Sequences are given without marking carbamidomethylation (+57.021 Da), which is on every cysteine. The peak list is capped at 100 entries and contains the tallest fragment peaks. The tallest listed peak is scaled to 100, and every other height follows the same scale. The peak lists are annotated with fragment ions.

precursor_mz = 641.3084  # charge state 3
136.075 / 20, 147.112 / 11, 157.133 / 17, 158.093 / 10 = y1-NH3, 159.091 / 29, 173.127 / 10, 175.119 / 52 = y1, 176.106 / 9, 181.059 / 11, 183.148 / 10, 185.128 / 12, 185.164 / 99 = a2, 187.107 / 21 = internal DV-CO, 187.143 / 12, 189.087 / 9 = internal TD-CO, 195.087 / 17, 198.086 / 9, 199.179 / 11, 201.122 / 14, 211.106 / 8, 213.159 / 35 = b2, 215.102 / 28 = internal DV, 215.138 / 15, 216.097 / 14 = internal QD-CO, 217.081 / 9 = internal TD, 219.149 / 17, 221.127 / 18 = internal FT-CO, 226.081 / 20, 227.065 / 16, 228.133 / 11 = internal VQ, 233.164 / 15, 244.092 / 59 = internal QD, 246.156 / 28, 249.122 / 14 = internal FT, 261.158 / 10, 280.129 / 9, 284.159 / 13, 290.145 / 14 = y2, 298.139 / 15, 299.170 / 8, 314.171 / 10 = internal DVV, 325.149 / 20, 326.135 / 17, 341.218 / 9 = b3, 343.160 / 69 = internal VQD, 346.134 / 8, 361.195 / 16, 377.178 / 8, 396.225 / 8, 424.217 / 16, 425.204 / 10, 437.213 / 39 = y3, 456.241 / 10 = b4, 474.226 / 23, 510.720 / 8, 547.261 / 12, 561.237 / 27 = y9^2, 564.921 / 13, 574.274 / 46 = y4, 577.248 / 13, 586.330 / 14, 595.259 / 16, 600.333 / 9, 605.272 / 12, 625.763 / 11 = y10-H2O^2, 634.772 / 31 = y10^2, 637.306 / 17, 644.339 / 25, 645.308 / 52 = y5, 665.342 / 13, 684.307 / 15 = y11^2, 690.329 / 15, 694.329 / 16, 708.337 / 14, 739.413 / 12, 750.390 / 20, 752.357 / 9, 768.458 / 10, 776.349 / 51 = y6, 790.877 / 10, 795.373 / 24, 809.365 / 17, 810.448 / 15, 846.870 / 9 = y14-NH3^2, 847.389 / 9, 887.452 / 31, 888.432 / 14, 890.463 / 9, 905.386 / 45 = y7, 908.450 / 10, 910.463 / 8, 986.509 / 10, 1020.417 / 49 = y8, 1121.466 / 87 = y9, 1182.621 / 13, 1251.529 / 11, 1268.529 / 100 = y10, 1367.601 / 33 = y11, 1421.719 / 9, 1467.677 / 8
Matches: {"LVQDVVFTDEMAHFDR": 0.99}
Calculated monoisotopic mass: 1920.9040 Da; Error: -0.3 ppm; Backbone bonds with an ion: 14 of 15; Measured neutral mass: 1920.903 Da; Specificity: one end was not made by the enzyme; Order taken from the database: L1-V2

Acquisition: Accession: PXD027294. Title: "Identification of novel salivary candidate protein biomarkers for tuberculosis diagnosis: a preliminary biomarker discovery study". Species: Homo sapiens. The proteins had been digested by trypsin. Mass spectrometer Q Exactive, fragmentation HCD.